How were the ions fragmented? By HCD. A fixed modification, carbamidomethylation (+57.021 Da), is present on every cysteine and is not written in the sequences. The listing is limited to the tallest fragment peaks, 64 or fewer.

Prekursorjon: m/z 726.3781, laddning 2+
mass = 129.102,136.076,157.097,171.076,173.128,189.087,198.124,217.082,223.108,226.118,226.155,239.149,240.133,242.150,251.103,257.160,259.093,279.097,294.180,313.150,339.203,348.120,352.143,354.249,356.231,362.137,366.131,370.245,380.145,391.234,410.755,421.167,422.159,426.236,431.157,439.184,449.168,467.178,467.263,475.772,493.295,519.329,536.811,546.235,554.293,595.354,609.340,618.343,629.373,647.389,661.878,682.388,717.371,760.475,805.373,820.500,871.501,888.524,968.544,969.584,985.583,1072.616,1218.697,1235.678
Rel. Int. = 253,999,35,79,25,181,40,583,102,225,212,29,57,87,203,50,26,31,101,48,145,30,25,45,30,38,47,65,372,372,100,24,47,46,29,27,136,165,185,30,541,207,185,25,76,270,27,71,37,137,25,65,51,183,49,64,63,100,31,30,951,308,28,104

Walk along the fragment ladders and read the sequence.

The precursor's neutral mass is 1450.742 Da, given m/z 726.3781 and charge 2+.

y series, read from the C-terminus, beginning at water plus a proton (19.018):
y2 294.180: +275.162 = possibly F + K (order not shown)
y3 391.234: +97.054 = P
y4 519.329: +128.095 = K
y5 647.389: +128.060 = Q
y6 760.475: +113.086 = L/I
y7 888.524: +128.049 = Q
y8 985.583: +97.059 = P
y9 1072.616: +87.033 = S
y10 1235.678: +163.062 = Y
Beyond the last y ion, up to the whole peptide (MH+): 216.07 = possibly D + T, or E + S (order not shown)

b series, read from the N-terminus, starting from a proton (1.007):
b2 217.082: +216.075 = possibly D + T, or E + S (order not shown)
b3 380.145: +163.063 = Y
b4 467.178: +87.033 = S
b(n) 805.373: +338.195 = a gap (residues unknown)

Result: [216.075]YSPQLQKP[275.162], incomplete where a mass is shown. L stands for leucine or isoleucine, which have the same mass.

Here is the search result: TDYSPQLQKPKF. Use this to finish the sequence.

216.075 = TD (calculated 216.075)
275.162 = KF (calculated 275.163)
The peptide's calculated mass is 1450.746 Da.

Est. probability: 0.99
Fragment ions:
| m/z | ion |
|---|---|
| 294.180 | y2 |
| 391.234 | y3 |
| 519.329 | y4 |
| 647.389 | y5 |
| 760.475 | y6 |
| 888.524 | y7 |
| 985.583 | y8 |
| 493.295 | y8²⁺ |
| 1072.616 | y9 |
| 536.811 | y9²⁺ |
| 1235.678 | y10 |
| 618.343 | y10²⁺ |
| 217.082 | b2 |
| 380.145 | b3 |
| 467.178 | b4 |
| 805.373 | b7 |
| 871.501 | y7-NH3 |
| 609.340 | y10-H2O²⁺ |
| 362.137 | b3-H2O |
| 449.168 | b4-H2O |
| 189.087 | a2 |
| 439.184 | a4 |
| 717.371 | p-H2O²⁺ |
| 198.124 | int(PQ-CO) |
| 223.108 | int(YS-CO) |
| 226.118 | int(PQ) |
| 226.155 | int(KP) |
| 242.150 | int(QL) |
| 251.103 | int(YS) |
| 257.160 | int(QK) |
| 279.097 | int(DY) |
| 313.150 | int(SPQ) |
| 339.203 | int(PQL) |
| 348.120 | int(DYS-H2O) |
| 354.249 | int(KPK) |
| 366.131 | int(DYS) |
| 370.245 | int(LQK) |
| 426.236 | int(SPQL) |
| 467.263 | int(PQLQ) |
| 595.354 | int(PQLQK) |
| 136.076 | immonium Y |